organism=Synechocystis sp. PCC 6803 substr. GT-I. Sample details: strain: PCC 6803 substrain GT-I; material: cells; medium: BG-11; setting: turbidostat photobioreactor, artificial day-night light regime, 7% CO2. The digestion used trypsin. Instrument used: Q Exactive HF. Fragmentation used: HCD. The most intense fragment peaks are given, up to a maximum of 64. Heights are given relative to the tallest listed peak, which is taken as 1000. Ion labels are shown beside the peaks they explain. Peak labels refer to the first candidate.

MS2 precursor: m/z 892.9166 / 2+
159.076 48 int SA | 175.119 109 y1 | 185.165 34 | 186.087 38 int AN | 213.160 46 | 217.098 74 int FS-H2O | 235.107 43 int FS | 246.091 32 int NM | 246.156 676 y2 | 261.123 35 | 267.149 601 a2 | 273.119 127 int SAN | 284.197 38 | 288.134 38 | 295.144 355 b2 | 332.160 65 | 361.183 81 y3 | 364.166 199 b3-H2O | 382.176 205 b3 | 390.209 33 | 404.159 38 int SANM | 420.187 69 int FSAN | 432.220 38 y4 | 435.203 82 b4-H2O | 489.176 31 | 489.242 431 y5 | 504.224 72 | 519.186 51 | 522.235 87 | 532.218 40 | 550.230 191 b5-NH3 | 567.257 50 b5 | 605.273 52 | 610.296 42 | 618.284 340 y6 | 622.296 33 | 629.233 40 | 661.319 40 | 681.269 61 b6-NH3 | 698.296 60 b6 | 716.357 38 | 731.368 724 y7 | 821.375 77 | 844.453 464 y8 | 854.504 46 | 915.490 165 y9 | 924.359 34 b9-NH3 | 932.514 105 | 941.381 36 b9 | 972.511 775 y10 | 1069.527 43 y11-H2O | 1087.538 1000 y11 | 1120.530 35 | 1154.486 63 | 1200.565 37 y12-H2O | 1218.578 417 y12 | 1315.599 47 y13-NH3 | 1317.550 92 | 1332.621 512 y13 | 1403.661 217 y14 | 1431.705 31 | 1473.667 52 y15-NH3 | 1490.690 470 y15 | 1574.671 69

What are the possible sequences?
  FFSANMDGAILEGADAR, 0.99
Looks chimeric with: VIAWYDNEWGYSQR [z=2] - b2 213.160 | b3 284.197 | y3 390.209 | y5 610.296 | y9 1154.486 | y10 1317.550 | y12 1574.671